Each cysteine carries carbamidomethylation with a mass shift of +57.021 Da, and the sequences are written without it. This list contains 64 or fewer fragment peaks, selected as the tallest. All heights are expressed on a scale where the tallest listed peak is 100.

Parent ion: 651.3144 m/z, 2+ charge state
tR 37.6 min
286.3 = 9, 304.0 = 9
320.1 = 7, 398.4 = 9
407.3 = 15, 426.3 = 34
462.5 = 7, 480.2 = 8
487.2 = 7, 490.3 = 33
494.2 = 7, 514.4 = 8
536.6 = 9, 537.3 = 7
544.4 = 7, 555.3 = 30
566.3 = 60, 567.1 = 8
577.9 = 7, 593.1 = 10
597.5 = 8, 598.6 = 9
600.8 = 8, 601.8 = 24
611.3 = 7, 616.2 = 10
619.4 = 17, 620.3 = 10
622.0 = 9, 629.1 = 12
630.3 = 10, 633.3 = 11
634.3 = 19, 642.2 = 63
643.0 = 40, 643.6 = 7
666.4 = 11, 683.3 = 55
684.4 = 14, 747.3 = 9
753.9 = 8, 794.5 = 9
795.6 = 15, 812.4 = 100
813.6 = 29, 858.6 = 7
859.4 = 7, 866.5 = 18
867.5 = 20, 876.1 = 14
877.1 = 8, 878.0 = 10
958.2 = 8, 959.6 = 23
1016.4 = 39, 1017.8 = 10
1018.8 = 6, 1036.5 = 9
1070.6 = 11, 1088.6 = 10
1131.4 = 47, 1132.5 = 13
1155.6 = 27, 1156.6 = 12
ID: VADGFEQECLK[+6.0201]
Reliability: near certain, 99%
Modified residues: a heavy SILAC label on K11
Molecular formula: C49[13C]6H86N14O20S
Calculated monoisotopic mass: 1300.6065 Da
Share of listed intensity explained: 57%
Cleavages seen: 9 of 10
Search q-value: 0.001
Neutral mass: 1300.614 Da
Ions assigned:
286.3 → b(3)
426.3 → y(3)
480.2 → y(7)++
490.3 → b(5)
555.3 → y(4)
566.3 → y(9)++
601.8 → y(10)++
619.4 → b(6)
642.2 → parent-H2O++
666.4 → y(5)-NH3
683.3 → y(5)
684.4 → y(5) isotope
747.3 → b(7)
794.5 → y(6)-H2O
812.4 → y(6)
813.6 → y(6) isotope
859.4 → b(8)-NH3
959.6 → y(7)
1016.4 → y(8)
1036.5 → b(9)
1131.4 → y(9)

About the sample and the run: The sample originates from Saccharomyces cerevisiae. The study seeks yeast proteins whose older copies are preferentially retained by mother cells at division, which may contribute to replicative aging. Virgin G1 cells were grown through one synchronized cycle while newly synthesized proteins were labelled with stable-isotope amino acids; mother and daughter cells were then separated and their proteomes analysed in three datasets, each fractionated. Sample details: run type: fraction series; material: mother cells; time: one synchronized cell cycle from virgin G1 cells; fraction: 2. Proteolysis was carried out with trypsin. Analysis was carried out on LTQ Orbitrap. Expect fragment mass errors of up to 0.5 m/z.